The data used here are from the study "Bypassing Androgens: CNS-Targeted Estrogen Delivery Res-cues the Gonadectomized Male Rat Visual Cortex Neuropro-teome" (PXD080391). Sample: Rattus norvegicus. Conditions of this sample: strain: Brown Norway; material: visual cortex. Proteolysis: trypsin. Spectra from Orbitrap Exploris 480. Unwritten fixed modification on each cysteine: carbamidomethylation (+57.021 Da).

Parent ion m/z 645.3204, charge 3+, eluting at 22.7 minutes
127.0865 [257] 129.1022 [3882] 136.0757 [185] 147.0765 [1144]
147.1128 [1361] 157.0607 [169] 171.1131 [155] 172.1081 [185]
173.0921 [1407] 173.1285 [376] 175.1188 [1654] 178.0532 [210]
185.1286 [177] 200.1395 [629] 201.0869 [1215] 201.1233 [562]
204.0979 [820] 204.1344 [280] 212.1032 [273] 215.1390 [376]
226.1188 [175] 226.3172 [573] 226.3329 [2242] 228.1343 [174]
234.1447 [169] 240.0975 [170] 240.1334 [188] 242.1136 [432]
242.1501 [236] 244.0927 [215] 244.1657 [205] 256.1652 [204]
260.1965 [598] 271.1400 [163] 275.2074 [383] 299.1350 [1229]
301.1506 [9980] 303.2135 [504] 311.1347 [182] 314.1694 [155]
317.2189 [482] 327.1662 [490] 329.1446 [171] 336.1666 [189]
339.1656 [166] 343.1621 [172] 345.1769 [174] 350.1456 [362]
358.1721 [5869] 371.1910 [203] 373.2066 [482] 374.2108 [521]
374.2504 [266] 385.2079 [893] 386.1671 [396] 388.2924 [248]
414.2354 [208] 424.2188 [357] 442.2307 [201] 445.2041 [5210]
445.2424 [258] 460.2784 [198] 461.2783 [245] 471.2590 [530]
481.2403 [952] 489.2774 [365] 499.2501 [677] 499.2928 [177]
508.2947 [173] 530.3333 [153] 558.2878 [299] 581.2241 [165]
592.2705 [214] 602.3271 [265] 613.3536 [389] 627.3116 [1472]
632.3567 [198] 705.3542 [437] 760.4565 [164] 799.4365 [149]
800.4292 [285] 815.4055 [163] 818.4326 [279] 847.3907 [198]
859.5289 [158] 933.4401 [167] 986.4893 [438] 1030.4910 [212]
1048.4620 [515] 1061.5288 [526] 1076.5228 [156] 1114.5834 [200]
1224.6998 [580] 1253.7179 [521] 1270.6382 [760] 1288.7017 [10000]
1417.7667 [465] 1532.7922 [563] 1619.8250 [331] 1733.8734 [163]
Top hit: AENSDGQQSSAVKEDLKK
Assignment confidence: 0.90
Calculated monoisotopic mass: 1932.9389 Da
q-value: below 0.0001
From protein: MICOS complex subunit Mic25 (Chchd6, D4A7N1)
Location: 100-117
Measured neutral mass: 1932.939 Da
Order not shown by the fragments: A1-E2, G6-A11, E14-D15
Interpreted peaks:
| m/z | ion |
|---|---|
| 147.11 | y1 |
| 275.21 | y2 |
| 388.29 | y3 |
| 632.36 | y5 |
| 760.46 | y6 |
| 859.53 | y7 |
| 1417.77 | y13 |
| 1532.79 | y14 |
| 1619.83 | y15 |
| 1733.87 | y16 |
| 201.09 | b2 |
| 129.10 | y1-H2O |
| 173.09 | a2 |